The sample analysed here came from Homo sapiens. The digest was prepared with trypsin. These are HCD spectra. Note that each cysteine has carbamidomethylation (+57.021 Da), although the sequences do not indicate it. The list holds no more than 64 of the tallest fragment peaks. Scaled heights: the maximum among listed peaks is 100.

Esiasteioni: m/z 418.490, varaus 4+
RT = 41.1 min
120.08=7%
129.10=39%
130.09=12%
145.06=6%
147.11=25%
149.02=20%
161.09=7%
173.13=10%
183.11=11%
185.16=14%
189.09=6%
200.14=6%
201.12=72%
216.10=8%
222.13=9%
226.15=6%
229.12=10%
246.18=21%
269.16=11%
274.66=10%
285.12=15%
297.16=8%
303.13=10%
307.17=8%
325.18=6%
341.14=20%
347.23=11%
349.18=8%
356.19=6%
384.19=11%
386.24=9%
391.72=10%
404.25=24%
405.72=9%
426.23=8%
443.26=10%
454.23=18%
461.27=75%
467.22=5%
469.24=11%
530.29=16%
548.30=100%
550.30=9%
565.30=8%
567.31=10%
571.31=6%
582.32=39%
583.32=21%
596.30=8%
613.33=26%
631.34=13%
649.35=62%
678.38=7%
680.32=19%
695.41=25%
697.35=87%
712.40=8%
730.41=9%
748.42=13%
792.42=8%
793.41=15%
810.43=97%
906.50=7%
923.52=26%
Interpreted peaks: y1-H2O = 129.10 | y1-NH3 = 130.09 | int(SG) = 145.06 | y1 = 147.11 | int(TS-CO) = 161.09 | int(TS) = 189.09 | a2 = 201.12 | int(GGT) = 216.10 | y5-H2O²⁺ = 222.13 | int(KP) = 226.15 | b2 = 229.12 | y2 = 246.18 | y6²⁺ = 274.66 | int(TSGG) = 303.13 | y7²⁺ = 325.18 | int(PEN) = 341.14 | y3 = 347.23 | b6²⁺ = 349.18 | y4-H2O = 386.24 | y4 = 404.25 | b7²⁺ = 405.72 | y5-H2O = 443.26 | int(PENI) = 454.23 | y5 = 461.27 | int(KPEN) = 469.24 | y6-H2O = 530.29 | y6 = 548.30 | b5-H2O = 565.30 | int(PENIL) = 567.31 | y7-H2O = 631.34 | y7 = 649.35 | b6-NH3 = 680.32 | b6 = 697.35 | y8-H2O = 730.41 | y8 = 748.42 | b7-H2O = 792.42 | b7-NH3 = 793.41 | b7 = 810.43 | b8-NH3 = 906.50 | b8 = 923.52
Proposed sequence: DLKPENILVTSGGTVK
How sure: high
Could also be: none found
Modifications: none
Elemental formula: C73H127N19O25
Calculated monoisotopic mass: 1669.9251 Da
Share of listed intensity explained: 76%
Cleavages seen: 11 of 15
Protein: Cyclin-dependent kinase 4 (CDK4, P11802)
Position in protein: 140-155
Protein's organism: Homo sapiens
Order not fixed by the main ion series: D1-L2, K3-N6